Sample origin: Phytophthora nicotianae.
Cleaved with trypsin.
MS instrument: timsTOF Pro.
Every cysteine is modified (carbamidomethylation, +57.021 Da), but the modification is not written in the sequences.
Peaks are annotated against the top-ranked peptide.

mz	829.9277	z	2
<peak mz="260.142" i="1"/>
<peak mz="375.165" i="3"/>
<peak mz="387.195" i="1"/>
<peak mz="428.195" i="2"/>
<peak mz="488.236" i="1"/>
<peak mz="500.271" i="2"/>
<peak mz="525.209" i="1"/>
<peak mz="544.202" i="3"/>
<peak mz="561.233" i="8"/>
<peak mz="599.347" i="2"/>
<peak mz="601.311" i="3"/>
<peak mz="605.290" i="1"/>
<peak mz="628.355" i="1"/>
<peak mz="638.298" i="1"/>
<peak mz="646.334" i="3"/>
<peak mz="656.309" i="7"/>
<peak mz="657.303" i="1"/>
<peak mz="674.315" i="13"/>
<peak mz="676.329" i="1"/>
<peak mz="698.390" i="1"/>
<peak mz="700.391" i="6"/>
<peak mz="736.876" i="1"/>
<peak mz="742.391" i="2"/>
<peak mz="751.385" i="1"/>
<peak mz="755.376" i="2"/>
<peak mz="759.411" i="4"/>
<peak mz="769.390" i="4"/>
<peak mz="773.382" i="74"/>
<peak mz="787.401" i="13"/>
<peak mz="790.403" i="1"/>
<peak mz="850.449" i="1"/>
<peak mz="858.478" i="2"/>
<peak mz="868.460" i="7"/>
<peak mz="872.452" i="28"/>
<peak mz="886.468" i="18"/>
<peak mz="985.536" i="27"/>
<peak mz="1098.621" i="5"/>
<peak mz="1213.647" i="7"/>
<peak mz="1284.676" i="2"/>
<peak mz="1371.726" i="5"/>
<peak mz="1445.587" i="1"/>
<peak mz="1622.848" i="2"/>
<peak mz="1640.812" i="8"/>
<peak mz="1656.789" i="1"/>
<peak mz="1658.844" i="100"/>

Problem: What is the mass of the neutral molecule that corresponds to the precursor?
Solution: A neutral mass of 1657.841 Da follows from (m/z − 1.00728) × 2.

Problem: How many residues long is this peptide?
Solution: Length: 15 residues.

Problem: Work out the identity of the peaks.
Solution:
* 605.290 = y_5
* 676.329 = y_6 +A
* 773.382 = y_7 +P
* 387.195 = y_7^2
* 872.452 = y_8 +V
* 985.536 = y_9 +L
* 1098.621 = y_10 +I
* 1213.647 = y_11 +D
* 1284.676 = y_12 +A
* 1371.726 = y_13 +S
* 375.165 = b_3 +WTS
* 561.233 = b_5 +AD
* 674.315 = b_6 +I
* 787.401 = b_7 +L
* 886.468 = b_8 +V
* 755.376 = y_7-H2O
* 428.195 = b_4-H2O
* 656.309 = b_6-H2O
* 769.390 = b_7-H2O
* 868.460 = b_8-H2O
* 260.142 = a_2
* 759.411 = a_7
* 858.478 = a_8
* 1658.844 = prec

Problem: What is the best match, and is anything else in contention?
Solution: WTSADILVPAAEETR 99%

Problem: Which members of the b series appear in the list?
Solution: b3, b5, b6, b7 and b8.

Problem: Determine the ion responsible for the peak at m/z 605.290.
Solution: For m/z 605.290, the assignment is y_5: the last 5 residues (AEETR), charge 1+.

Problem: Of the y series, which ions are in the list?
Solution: y5, y6, y7, y8, y9, y10, y11, y12 and y13.

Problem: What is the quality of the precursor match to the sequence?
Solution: Theory gives m/z 829.9229; the error is then +5.8 ppm.